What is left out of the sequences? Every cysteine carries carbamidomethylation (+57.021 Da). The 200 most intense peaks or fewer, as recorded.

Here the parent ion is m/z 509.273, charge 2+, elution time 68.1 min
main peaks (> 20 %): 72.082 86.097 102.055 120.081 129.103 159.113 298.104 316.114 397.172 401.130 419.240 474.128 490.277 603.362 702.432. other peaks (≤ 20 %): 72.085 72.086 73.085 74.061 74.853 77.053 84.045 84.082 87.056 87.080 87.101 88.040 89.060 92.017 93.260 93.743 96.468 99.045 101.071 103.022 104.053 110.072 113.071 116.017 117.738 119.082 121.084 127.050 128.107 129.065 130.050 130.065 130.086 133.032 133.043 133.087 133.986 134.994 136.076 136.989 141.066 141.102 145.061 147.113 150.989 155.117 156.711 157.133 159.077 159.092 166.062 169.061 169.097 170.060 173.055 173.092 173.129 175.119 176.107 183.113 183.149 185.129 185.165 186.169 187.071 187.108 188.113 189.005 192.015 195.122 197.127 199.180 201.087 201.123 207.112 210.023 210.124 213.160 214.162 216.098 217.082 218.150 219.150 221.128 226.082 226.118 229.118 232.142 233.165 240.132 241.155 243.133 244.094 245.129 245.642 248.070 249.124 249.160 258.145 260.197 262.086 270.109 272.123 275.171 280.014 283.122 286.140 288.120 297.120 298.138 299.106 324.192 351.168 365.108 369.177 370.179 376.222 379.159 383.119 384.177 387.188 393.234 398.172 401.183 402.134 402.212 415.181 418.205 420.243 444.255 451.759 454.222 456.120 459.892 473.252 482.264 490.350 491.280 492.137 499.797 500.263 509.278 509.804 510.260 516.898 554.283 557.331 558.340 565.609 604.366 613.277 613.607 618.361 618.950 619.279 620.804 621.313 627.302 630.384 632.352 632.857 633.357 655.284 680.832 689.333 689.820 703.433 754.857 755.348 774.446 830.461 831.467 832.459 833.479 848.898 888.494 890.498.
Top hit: EGEVLAPFR
Probability: 99%
Chemical formula: C46H72N12O14; Monoisotopic mass: 1016.5291 Da; Explained intensity: 49%; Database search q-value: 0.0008; From protein: Serine palmitoyltransferase 1 (WBGene00114119, A0A2A6CG88); Residues: 382-390; Protein's organism: Pristionchus pacificus; Neutral mass: 1016.531 Da; Order not shown by the fragments: P7-F8
Peak annotations:
175.12  y1 +R
419.24  y3 +PF
490.28  y4 +A
245.64  y4^2
603.36  y5 +L
702.43  y6 +V
888.49  y8 +GE
187.07  b2 +EG
316.11  b3 +E
415.18  b4 +V
402.21  y3-17
473.25  y4-17
169.06  b2-18
298.10  b3-18
397.17  b4-18
102.06  a1
159.08  a2
288.12  a3
387.19  a4
500.26  parent-18^2
141.10  AP-28 internal
157.13  LA-28 internal
169.10  AP internal
185.13  LA internal
185.17  VL-28 internal
201.12  EV-28 internal
213.16  VL internal
229.12  EV internal
245.13  PF internal
286.14  GEV internal
72.08  imm(V)
84.05  imm(E-18)
86.10  imm(L/I)
120.08  imm(F)
73.09  imm(V)+i
87.10  imm(L/I)+i
121.08  imm(F)+i
186.17  VL-28 internal+i
214.16  VL internal+i
299.11  b3-18+i
398.17  b4-18+i
420.24  y3+i
491.28  y4+i
604.37  y5+i
703.43  y6+i

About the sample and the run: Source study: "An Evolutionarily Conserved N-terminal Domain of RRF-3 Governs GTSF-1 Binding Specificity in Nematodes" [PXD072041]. Organisms in this study: Caenorhabditis briggsae and Pristionchus pacificus. Conditions of this sample: material: whole animals (gravid adults); genotype: wild type; treatment: IgG control (rabbit IgG); time: adult; extract: immunoprecipitation. The proteins underwent trypsin digestion. Acquisition: HCD on Q Exactive Plus.